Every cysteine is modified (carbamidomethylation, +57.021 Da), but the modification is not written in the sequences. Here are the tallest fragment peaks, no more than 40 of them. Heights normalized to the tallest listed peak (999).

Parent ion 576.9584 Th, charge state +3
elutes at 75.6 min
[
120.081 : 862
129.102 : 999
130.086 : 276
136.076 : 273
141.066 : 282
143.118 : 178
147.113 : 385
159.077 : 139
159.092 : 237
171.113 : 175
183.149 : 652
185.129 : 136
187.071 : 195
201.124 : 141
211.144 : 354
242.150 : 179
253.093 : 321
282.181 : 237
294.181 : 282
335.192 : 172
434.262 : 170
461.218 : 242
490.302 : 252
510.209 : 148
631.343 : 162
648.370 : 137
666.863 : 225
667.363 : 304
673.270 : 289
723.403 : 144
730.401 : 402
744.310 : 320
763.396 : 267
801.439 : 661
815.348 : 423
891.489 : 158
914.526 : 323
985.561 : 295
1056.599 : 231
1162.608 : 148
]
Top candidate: HDAWYAALALRPGCK
Certainty: confident
Backbone bonds with an ion: 9 of 14
Protein: Probable D-lactate dehydrogenase, mitochondrial (ldhd, A0A8C4EIQ6)
Protein positions: 357-371
Taxon: Dicentrarchus labrax
Observed mass: 1727.853 Da
Residues the ladder does not order: H1-D2, A3-W4, L10-R11, P12-C14
Peak identities: y(1)-H2O = 129.102, y(1)-NH3 = 130.086, Imm-Y = 136.076, y(1) = 147.113, Imm-W = 159.092, internal-AL = 185.129, b(2) = 253.093, y(4) = 461.218, b(4) = 510.209, b(5) = 673.270, y(6) = 730.401, b(6) = 744.310, y(7) = 801.439, b(7) = 815.348, y(8) = 914.526, y(9) = 985.561, y(10) = 1056.599
Further peaks fit a co-eluting peptide: ADPLAVAAEKDGTPVFK (3+), giving b(2) = 187.071, y(2) = 294.181, y(4) = 490.302, y(6) = 648.370, y(7) = 763.396, y(8) = 891.489, y(11) = 1162.608

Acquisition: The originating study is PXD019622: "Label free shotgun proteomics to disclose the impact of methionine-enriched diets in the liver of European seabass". The sample originates from Dicentrarchus labrax. Sample conditions: material: liver; time: 85 days of feeding. Digested with trypsin. Instrument | Q Exactive.